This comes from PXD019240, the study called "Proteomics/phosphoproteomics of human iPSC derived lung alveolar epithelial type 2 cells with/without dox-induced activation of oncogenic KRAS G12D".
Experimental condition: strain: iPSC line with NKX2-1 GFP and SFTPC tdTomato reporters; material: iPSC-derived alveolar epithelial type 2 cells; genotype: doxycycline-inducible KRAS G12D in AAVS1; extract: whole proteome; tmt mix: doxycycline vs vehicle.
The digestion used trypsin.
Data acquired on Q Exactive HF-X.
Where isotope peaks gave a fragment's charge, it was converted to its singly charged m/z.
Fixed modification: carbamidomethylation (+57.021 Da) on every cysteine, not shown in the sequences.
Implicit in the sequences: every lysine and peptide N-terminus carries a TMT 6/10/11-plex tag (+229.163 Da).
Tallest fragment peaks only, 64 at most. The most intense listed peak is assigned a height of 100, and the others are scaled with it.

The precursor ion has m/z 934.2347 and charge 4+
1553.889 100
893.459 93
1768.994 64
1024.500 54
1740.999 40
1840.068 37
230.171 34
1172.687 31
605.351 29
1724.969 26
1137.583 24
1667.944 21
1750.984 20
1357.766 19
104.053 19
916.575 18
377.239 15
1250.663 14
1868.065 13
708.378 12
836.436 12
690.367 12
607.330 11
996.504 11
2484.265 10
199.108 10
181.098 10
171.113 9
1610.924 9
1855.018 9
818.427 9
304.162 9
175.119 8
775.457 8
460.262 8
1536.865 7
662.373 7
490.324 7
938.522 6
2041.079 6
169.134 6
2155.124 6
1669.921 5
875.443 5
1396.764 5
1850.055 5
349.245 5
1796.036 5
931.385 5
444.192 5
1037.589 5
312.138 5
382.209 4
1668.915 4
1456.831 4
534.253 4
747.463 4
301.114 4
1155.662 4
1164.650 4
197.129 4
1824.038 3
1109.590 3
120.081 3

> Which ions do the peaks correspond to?
175.12 = y1 | 304.16 = y2 | 534.25 = y4 | 1172.69 = y8 | 1357.77 = y10 | 1456.83 = y11 | 1553.89 = y12 | 1668.92 = y13 | 1855.02 = y15 | 2041.08 = y17 | 2155.12 = y18 | 2484.27 = y21 | 460.26 = b2 | 607.33 = b3 | 708.38 = b4 | 836.44 = b5 | 893.46 = b6 | 1024.50 = b7 | 1137.58 = b8 | 1250.66 = b9 | 1155.66 = y8-NH3 | 1536.87 = y12-NH3 | 690.37 = b4-H2O | 818.43 = b5-H2O | 875.44 = b6-H2O | 996.50 = a7 | 1109.59 = a8 | 169.13 = int(PV-CO) | 171.11 = int(PT-CO) | 181.10 = int(PT-H2O) | 197.13 = int(PV) | 199.11 = int(PT) | 301.11 = int(NGE) | 382.21 = int(PVGQ) | 444.19 = int(PTMN) | 104.05 = imm(M) | 120.08 = imm(F) | 230.17 = whole tag | 1669.92 = y13+i

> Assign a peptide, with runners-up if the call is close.
* TEFTQGMILPTMNGESVDPVGQPALKTEER 99%